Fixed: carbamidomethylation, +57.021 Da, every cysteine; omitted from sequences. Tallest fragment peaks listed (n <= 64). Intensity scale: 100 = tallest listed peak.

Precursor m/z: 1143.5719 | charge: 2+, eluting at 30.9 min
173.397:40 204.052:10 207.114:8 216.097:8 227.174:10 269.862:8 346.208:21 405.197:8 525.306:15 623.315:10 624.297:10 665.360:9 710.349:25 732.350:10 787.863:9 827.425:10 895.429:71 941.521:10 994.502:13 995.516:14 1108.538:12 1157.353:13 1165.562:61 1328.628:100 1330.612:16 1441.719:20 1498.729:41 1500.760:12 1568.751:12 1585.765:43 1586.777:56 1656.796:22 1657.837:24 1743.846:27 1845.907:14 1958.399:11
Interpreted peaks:
mz,ion
346.208,y4+
623.315,y6+ +NY
710.349,y7+ +S
895.429,y9+ +GQ
994.502,y10+ +V
1108.538,y11+ +N
1165.562,y12+ +G
1328.628,y13+ +Y
1441.719,y14+ +I
1498.729,y15+ +G
1585.765,y16+ +S
1656.796,y17+ +A
1743.846,y18+ +S
227.174,b2+ +II
1568.751,y16-NH3+
525.306,b5-H2O+
827.425,b9-H2O+
216.097,internal NT
1586.777,y16+ M+1
Plausible peptides: {"IINTTSASGIYGNVGQSNYGAAK": "firm, 99%"}
PTMs: none; Elemental formula: C98H156N28O35; Explained intensity: 72%; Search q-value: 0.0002; Neutral mass: 2285.129 Da

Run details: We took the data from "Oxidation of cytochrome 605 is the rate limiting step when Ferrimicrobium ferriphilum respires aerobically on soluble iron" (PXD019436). The sample material stems from Ferrimicrobium acidiphilum DSM 19497. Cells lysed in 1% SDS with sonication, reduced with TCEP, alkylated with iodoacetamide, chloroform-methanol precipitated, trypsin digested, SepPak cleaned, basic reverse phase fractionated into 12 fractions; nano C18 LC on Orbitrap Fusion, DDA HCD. Sample conditions: run type: fraction series; strain: DSM 19497; material: cells; fraction: basic reverse phase fraction 03. The protein sample was treated with trypsin for digestion. Fragmentation was carried out by HCD, with Orbitrap Fusion as the instrument.